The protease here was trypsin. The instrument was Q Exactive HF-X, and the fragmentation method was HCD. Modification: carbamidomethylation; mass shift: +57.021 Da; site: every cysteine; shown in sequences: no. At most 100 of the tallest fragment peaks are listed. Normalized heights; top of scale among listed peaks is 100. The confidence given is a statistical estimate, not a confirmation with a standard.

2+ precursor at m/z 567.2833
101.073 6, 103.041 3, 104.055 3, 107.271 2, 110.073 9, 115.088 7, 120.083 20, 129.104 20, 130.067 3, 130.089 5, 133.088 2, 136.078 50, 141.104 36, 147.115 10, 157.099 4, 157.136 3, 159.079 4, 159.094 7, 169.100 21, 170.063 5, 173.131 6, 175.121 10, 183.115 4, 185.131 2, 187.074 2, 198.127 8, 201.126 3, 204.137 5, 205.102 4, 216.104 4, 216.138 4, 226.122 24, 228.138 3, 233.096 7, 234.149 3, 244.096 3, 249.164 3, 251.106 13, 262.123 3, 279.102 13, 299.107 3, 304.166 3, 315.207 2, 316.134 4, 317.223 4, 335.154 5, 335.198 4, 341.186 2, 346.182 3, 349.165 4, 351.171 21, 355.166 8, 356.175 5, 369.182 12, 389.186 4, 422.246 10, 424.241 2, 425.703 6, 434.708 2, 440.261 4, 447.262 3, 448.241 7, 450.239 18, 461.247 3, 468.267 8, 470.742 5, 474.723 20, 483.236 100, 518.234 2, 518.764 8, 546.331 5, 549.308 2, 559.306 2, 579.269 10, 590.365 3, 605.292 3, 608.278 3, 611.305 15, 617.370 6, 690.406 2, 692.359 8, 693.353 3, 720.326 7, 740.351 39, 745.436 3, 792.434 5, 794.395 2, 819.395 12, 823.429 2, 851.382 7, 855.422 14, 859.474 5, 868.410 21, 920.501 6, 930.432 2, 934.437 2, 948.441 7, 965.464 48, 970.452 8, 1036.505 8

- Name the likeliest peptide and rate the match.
  PAPQEYLCR, secure

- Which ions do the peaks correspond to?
  m/z 175.121: y1
m/z 335.154: y2
m/z 448.241: y3
m/z 611.305: y4
m/z 740.351: y5
m/z 868.410: y6
m/z 434.708: y6^2+
m/z 965.464: y7
m/z 483.236: y7^2+
m/z 1036.505: y8
m/z 169.100: b2
m/z 851.382: y6-NH3
m/z 425.703: y6-H2O^2+
m/z 948.441: y7-NH3
m/z 474.723: y7-NH3^2+
m/z 141.104: a2
m/z 198.127: int PQ-CO
m/z 226.122: int PQ
m/z 355.166: int PQE
m/z 518.234: int PQEY
m/z 101.073: immonium Q
m/z 136.078: immonium Y

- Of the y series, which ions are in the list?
  y1, y2, y3, y4, y5, y6, y7 and y8.

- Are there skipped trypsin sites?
  No.

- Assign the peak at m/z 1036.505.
  At m/z 1036.505: y8, corresponding to the last 8 residues (APQEYLCR), charge 1+.